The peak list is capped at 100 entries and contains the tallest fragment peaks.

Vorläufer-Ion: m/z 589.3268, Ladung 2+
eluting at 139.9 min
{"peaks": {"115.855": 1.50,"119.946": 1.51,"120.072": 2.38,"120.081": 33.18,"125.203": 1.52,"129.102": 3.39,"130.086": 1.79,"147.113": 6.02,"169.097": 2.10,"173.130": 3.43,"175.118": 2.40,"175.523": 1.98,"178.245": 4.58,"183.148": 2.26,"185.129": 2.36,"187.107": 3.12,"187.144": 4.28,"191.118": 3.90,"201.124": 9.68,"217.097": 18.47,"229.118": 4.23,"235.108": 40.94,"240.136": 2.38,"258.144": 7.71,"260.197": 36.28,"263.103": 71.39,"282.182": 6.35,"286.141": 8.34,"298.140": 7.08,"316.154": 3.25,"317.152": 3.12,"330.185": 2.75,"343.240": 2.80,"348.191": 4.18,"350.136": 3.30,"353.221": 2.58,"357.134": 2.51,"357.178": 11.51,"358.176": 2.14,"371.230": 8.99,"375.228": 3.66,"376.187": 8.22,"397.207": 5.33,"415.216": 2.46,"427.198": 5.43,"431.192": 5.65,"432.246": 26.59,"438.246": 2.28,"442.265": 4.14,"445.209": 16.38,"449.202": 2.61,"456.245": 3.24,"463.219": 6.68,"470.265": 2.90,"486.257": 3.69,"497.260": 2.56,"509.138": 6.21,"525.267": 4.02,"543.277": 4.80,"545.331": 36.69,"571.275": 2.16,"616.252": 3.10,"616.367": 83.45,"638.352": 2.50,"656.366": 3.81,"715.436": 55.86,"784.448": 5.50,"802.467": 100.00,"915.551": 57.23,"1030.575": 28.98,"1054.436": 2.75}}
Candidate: FDLSVALGDLK, probability 99%
Mods: none
Chemical formula: C54H88N12O17
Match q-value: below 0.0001
Protein match: Probable coatomer subunit beta' (copb-2, Q20168)
Protein positions: 644-654
Taxon: Caenorhabditis elegans
Measured neutral mass: 1176.639 Da
Residues whose order the peaks leave open: none
Labelled peaks: [(120.081, "imm(F)"), (129.102, "y1-H2O"), (130.086, "y1-NH3"), (147.113, "y1"), (169.097, "internal-SV-H2O"), (173.130, "internal-LS-CO"), (185.129, "internal-AL"), (187.107, "internal-SV"), (201.124, "internal-LS"), (229.118, "internal-DL"), (235.108, "a2"), (240.136, "internal-SVA-H2O"), (258.144, "internal-SVA"), (260.197, "y2"), (263.103, "b2"), (286.141, "internal-LGD"), (348.191, "a3"), (357.178, "internal-ALGD"), (358.176, "b3-H2O"), (371.230, "internal-LSVA"), (375.228, "y3"), (376.187, "b3"), (415.216, "y4-NH3"), (432.246, "y4"), (445.209, "b4-H2O"), (463.219, "b4"), (545.331, "y5"), (616.367, "y6"), (715.436, "y7"), (802.467, "y8"), (915.551, "y9"), (1030.575, "y10")]

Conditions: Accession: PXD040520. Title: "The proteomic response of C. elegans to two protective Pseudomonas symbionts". Sample from Caenorhabditis elegans. Sample details: material: whole body; genotype: wild type; treatment: Escherichia coli OP50 (control); time: 12 h post L4 (young adult); medium: peptone-free medium plates. Enzyme used for proteolysis: trypsin. The instrument was Orbitrap Fusion Lumos, and the fragmentation method was HCD.